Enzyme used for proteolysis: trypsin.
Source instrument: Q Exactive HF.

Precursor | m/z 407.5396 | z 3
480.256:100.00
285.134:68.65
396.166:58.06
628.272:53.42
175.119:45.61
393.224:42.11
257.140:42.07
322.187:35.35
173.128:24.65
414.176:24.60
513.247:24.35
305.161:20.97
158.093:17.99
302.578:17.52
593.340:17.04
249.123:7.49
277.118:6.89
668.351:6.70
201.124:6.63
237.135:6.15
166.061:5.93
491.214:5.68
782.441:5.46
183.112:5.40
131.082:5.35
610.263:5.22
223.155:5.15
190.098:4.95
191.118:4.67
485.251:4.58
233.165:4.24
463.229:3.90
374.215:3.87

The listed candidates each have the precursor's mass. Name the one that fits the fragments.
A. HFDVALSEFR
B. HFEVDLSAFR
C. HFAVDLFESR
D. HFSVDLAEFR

The peptide is HFEVDLSAFR (B). Matched b and y ions by option: 3 for A, 9 for B, 2 for C and 3 for D.

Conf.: 99%
Annotated peaks: 158.093 [y1-NH3], 173.128 [internal LS-CO], 175.119 [y1], 183.112 [internal LS-H2O], 201.124 [internal LS], 249.123 [internal FE-CO], 257.140 [a2], 277.118 [internal FE], 285.134 [b2], 305.161 [y2-NH3], 322.187 [y2], 393.224 [y3], 396.166 [b3-H2O], 414.176 [b3], 463.229 [y4-NH3], 480.256 [y4], 485.251 [a4], 491.214 [internal FEVD], 513.247 [b4], 593.340 [y5], 610.263 [b5-H2O], 628.272 [b5]